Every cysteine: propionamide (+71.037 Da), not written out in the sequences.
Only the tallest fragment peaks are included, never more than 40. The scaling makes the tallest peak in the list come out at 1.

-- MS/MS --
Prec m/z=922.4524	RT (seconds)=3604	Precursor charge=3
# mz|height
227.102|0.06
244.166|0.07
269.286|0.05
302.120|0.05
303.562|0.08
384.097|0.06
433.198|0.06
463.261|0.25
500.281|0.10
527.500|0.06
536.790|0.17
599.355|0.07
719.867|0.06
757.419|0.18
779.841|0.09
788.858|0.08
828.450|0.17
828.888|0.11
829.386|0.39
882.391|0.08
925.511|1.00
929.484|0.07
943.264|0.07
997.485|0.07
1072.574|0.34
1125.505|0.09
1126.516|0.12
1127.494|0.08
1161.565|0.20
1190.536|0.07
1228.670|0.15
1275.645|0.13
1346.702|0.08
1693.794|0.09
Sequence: SKPEPTGYDWSTTSGVFPASAVAQGPK - 90%
Modifications: none
Monoisotopic mass: 2764.3344 Da
Mass error: +0.3 ppm
Matched intensity: 57%
Cleavages seen: 8 of 26
Taxon: Bos taurus
Observed mass: 2764.335 Da
Annotated peaks: 227.102 -> int PE | 244.166 -> y2 | 463.261 -> y10 2+ | 500.281 -> y5 | 536.790 -> y11 2+ | 599.355 -> y6 | 757.419 -> y8 | 788.858 -> b15-H2O 2+ | 828.450 -> y9 | 925.511 -> y10 | 1072.574 -> y11 | 1228.670 -> y13 | 1693.794 -> b16

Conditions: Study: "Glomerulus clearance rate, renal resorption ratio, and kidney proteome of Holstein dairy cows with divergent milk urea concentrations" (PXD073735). Sample species: Bos taurus. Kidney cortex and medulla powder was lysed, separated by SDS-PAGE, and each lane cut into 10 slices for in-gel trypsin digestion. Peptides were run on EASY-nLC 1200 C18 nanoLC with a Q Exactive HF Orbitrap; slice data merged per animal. Digestion: trypsin. For these measurements the instrument was Q Exactive HF.